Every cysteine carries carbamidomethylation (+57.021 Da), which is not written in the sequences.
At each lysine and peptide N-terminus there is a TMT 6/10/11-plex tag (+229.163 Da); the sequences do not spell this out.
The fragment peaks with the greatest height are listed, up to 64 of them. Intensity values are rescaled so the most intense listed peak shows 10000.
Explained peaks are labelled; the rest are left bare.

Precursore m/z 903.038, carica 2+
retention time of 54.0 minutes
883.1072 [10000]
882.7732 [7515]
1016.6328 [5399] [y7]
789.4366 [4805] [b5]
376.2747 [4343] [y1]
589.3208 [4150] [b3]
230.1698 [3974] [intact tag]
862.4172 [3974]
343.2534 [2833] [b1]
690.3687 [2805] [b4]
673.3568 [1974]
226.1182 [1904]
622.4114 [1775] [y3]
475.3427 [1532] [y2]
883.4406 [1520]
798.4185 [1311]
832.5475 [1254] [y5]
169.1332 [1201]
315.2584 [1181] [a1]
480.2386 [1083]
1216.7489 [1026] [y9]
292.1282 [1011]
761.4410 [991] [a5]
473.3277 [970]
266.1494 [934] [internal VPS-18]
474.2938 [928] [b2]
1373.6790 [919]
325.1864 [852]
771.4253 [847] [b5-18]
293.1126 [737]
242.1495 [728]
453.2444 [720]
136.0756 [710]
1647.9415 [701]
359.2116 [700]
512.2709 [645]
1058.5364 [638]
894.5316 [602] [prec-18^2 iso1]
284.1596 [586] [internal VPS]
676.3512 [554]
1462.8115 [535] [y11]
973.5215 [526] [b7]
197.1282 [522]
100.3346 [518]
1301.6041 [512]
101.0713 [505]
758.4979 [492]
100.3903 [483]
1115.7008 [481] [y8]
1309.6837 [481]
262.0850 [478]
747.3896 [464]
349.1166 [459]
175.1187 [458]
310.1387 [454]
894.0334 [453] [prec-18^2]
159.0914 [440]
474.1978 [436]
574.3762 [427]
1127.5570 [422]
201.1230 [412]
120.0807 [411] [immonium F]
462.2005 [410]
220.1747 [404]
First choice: IMDTVPSPIFVK (prob. 99%)
Modified residues: only the fixed ones | Calculated mass: 1804.0574 Da | Bond coverage: 9 of 11 | From protein: histidine kinase (DQK91_00690, A0A6P1ZL03) | Species: Oceanidesulfovibrio marinus | Order not shown by the fragments: P6-S7, P8-I9

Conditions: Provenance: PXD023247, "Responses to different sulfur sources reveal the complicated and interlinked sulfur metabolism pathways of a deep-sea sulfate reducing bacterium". The biological source of the sample is Oceanidesulfovibrio marinus. Sample details: run type: fraction series; strain: CS1; material: cells. The protease used was trypsin. Instrument and fragmentation method: Q Exactive Plus, HCD.